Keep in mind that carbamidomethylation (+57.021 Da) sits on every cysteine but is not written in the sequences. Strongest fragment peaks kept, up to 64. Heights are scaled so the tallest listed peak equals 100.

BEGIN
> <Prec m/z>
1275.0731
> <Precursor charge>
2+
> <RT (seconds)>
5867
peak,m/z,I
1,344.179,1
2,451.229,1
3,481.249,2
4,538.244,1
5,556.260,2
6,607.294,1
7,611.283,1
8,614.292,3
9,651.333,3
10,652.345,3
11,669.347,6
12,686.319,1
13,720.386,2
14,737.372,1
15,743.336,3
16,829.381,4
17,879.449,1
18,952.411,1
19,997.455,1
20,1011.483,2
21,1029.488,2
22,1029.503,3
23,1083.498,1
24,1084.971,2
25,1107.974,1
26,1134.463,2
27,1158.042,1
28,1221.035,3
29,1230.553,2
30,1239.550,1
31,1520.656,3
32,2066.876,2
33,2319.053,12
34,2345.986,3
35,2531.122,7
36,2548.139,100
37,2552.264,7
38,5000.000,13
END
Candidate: ETPDLLCSLGEVTDEFEYFER
How sure: high, 90%
PTMs: only the fixed ones; Monoisotopic mass: 2548.1316 Da; Precursor error: +0.0 ppm; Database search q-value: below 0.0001; Observed mass: 2548.132 Da; Residues the ladder does not order: E1-T2, P3-L5, S8-L9, G10-T13, D14-F16, F19-R21
Fragment assignments: 451.229 (y3), 538.244 (b5-H2O), 556.260 (b5), 614.292 (y4), 651.333 (b6-H2O), 669.347 (b6), 686.319 (PDLLCS internal), 743.336 (y5), 829.381 (b7), 997.455 (y16²⁺), 1011.483 (b9-H2O), 1029.488 (b9), 1134.463 (y8), 1520.656 (y12), 2319.053 (y19)

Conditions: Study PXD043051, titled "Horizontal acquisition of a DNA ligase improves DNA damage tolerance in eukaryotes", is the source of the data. Taxon: Adineta vaga. The digestion used trypsin. Instrument of acquisition: timsTOF Pro.